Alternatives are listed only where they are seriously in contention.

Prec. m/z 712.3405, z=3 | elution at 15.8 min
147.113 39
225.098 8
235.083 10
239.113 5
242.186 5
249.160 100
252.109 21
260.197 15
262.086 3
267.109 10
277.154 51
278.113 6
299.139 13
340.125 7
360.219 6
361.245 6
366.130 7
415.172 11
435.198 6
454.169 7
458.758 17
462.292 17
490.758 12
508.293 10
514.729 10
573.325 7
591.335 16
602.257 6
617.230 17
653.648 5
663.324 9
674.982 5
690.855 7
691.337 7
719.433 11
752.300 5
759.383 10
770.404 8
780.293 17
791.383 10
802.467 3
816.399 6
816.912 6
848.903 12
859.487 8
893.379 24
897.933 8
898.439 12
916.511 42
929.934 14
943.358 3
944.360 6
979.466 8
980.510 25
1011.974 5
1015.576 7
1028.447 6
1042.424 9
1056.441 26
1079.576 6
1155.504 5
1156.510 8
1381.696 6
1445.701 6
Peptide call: IYYNHSDYVGGM[+15.9949]KETTLK [99%]
Matched intensity: 72%
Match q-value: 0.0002
Protein's organism: Roseburia intestinalis
Precursor neutral mass: 2134.000 Da
Residues the ladder does not order: I1-Y2, Y3-N4, H5-D7, G10-M12
Fragment matches: 249.16 [a2]; 277.15 [b2]; 916.51 [y9-64]; 147.11 [y1]; 1056.44 [b8]; 980.51 [y9]; 893.38 [b7]; 252.11 [internal NH]; 458.76 [y9-64^2]; 462.29 [y4]; 591.34 [y5]; 260.20 [y2]; 929.93 [y16^2]; 490.76 [y9^2]; 898.44 [y16-64^2 M+1]; 719.43 [y6]; 415.17 [internal YNH]; 791.38 [y14^2]; 759.38 [y14-64^2]; 859.49 [y8-64]; 897.93 [y16-64^2]; 225.10 [internal HS]; 573.33 [y5-18]; 454.17 [internal NHSD]; 366.13 [internal SDY]; 1015.58 [y10-64]; 340.13 [internal HSD]; 361.25 [y3]; 278.11 [internal YN]; 1079.58 [y10]; 1028.45 [a8]; 360.22 [y6^2]; 242.19 [y2-18]; 1155.50 [b9]; 262.09 [internal GGM[+15.9949]]; 802.47 [y7-64]

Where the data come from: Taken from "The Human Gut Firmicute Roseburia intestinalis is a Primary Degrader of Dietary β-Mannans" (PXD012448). The biological source of the sample is Roseburia intestinalis L1-82. Digestion was done with trypsin. Acquisition details: instrument Q Exactive, fragmentation HCD.